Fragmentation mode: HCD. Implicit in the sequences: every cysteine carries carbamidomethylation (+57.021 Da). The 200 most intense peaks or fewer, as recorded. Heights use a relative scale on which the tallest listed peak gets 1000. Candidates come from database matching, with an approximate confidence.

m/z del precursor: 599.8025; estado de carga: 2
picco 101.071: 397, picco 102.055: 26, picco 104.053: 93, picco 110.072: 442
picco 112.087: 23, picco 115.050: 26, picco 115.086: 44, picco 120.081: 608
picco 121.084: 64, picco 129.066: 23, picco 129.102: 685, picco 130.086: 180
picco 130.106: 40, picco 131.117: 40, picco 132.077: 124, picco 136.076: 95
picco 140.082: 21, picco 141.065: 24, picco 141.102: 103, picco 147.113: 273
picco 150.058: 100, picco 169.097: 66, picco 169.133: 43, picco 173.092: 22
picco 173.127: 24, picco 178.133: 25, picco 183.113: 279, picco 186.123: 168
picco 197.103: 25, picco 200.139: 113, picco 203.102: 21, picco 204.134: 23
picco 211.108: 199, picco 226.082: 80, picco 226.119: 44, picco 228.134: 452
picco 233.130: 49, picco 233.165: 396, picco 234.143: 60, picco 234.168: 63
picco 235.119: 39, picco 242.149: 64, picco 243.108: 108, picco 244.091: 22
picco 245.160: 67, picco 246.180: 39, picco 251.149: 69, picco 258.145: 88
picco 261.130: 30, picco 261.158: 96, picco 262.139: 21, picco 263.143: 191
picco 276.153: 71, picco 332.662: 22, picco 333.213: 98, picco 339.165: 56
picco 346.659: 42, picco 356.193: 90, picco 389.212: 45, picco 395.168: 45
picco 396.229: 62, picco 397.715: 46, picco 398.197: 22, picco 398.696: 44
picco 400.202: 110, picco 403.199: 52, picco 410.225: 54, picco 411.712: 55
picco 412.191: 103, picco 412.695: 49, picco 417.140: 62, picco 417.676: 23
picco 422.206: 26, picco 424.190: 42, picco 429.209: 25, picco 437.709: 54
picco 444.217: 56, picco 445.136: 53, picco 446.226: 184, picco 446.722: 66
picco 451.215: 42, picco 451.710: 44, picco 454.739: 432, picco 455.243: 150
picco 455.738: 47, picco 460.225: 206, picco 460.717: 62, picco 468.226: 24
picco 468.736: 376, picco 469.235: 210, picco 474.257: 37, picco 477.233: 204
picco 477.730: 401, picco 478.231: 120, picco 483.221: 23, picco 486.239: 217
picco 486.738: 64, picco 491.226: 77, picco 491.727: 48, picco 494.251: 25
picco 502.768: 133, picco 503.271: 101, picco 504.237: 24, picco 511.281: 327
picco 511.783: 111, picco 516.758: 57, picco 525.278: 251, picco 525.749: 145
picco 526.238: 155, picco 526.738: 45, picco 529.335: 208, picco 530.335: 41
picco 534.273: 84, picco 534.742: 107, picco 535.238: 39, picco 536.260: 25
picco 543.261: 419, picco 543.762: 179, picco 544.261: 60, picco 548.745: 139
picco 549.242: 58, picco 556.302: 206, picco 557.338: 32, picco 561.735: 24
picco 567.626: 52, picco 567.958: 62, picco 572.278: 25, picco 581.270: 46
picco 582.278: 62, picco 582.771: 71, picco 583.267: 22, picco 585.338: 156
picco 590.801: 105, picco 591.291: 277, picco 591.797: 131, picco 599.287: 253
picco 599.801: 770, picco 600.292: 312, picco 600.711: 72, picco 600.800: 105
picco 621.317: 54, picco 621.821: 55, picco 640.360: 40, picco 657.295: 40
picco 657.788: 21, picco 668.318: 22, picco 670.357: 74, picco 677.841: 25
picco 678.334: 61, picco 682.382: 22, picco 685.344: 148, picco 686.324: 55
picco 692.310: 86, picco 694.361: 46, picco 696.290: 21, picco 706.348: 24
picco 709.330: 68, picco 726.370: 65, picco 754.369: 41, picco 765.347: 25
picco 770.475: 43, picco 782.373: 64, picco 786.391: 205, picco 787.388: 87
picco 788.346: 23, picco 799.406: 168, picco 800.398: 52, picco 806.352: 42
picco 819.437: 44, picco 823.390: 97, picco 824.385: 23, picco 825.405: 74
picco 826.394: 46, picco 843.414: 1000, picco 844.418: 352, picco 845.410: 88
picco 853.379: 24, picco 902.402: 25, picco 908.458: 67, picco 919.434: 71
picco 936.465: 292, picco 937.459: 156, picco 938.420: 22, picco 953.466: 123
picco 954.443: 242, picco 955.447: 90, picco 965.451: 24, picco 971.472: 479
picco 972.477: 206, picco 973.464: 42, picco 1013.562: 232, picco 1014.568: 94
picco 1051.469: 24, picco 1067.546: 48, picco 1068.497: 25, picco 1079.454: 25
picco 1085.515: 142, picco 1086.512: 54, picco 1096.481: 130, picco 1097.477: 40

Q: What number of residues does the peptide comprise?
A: It has 10 residues.

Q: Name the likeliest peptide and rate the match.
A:
1) LNQGTERHLM (very strong)

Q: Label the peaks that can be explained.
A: 101.071 immonium Q; 102.055 immonium E; 104.053 immonium M; 110.072 immonium H; 112.087 immonium R-NH3; 150.058 y1; 200.139 a2; 211.108 b2-NH3; 228.134 b2; 243.108 internal-NQ; 251.149 internal-HL; 263.143 y2; 339.165 b3-NH3; 356.193 b3; 400.202 y3; 444.217 internal-GTER; 460.225 b8-NH3++; 468.736 b8++; 469.235 b8++ 13C; 477.233 y8-H2O++; 477.730 y8-NH3++; 478.231 y8-NH3++ 13C; 486.239 y8++; 486.738 y8++ 13C; 525.278 b9++; 543.261 y9++; 543.762 y9++ 13C; 544.261 y9++ 13C2; 556.302 y4; 590.801 prec-H2O++; 591.291 prec-NH3++; 591.797 prec-NH3++ 13C; 599.801 prec++; 668.318 y5-NH3; 685.344 y5; 782.373 b7-NH3; 786.391 y6; 787.388 y6 13C; 799.406 b7; 825.405 y7-H2O; 826.394 y7-NH3; 843.414 y7; 844.418 y7 13C; 919.434 b8-NH3; 936.465 b8; 953.466 y8-H2O; 954.443 y8-NH3; 955.447 y8-NH3 13C; 971.472 y8; 972.477 y8 13C; 1068.497 y9-NH3; 1085.515 y9; 1086.512 y9 13C

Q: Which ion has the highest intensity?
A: The ion at m/z 843.414 is y7, corresponding to the last 7 residues (GTERHLM), charge 1+.

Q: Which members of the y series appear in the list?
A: y1, y2, y3, y4, y5, y6, y7, y8 and y9.